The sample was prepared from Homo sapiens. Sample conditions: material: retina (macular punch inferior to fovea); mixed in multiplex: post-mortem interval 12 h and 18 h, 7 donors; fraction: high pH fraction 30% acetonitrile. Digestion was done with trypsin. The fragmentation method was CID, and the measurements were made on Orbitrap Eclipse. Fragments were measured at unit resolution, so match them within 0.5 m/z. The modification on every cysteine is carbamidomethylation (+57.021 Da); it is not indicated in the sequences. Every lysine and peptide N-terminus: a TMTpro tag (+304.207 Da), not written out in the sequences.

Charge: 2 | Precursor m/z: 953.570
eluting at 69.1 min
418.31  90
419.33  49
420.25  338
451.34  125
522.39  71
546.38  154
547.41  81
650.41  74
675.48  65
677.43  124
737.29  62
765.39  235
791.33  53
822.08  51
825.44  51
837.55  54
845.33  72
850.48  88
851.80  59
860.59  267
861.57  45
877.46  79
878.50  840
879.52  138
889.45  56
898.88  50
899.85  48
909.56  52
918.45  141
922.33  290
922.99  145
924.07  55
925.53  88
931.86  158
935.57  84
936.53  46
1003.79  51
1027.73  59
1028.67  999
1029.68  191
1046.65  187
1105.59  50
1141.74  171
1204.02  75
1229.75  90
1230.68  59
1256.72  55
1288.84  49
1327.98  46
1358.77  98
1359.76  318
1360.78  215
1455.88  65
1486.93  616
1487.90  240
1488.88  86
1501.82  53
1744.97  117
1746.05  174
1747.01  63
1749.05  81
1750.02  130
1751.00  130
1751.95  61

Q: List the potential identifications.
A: DPTFIPAPIQAK - 99%

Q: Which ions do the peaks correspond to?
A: 420.25 b1; 451.34 y1; 522.39 y2; 650.41 y3; 737.29 a4; 765.39 b4; 850.48 a5; 860.59 y5; 861.57 y5 isotope; 878.50 b5; 879.52 b5 isotope; 1028.67 y7; 1029.68 y7 isotope; 1046.65 b7; 1141.74 y8; 1256.72 b9; 1288.84 y9; 1455.88 b11; 1486.93 y11; 1487.90 y11 isotope

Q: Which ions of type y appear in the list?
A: y1, y2, y3, y5, y7, y8, y9 and y11.

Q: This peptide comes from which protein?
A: Angiotensinogen (AGT, P01019), residues 55 to 66.

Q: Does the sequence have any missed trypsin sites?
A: No.